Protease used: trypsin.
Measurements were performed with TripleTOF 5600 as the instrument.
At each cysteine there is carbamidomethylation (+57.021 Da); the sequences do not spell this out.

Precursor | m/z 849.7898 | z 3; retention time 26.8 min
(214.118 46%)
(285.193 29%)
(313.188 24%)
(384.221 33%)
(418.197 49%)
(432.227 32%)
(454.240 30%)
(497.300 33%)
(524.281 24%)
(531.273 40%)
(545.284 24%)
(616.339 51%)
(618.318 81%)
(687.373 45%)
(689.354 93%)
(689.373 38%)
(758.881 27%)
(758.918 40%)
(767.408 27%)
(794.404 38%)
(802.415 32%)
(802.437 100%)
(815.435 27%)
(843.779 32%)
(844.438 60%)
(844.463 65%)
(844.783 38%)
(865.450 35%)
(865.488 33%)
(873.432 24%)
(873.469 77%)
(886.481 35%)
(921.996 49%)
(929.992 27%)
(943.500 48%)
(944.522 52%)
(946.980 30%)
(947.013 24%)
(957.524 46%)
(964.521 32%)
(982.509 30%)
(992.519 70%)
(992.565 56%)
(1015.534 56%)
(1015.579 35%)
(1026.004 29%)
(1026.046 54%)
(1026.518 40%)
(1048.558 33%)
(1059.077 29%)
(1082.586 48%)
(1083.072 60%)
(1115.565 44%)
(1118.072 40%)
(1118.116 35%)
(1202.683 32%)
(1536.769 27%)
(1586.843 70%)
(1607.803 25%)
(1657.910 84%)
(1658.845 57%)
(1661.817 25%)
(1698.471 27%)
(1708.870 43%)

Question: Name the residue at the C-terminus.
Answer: Arginine [R].

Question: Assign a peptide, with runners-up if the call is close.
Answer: AAAVALSAALTAAAHAATAGAQAALDAAR (99%)

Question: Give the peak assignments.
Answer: 802.437 is y27(3+), 689.354 is y15-17(2+), 1586.843 is b19-18, 1026.046 is y23(2+), 616.339 is y6, 921.996 is b22-18(2+), 1082.586 is b13, 943.500 is y10, 957.524 is b23-18(2+), 214.118 is b3, 687.373 is y7, 1115.565 is y12, 1708.870 is y19, 1118.116 is y25(2+), 886.481 is y9, 384.221 is b5, 497.300 is b6, 843.779 is prec-18(3+), 432.227 is y4, 982.509 is y22(2+), 285.193 is a4, 1536.769 is y17, 815.435 is y8, 767.408 is b18(2+), 1607.803 is y18, 313.188 is b4, 545.284 is y5, 947.013 is y21(2+)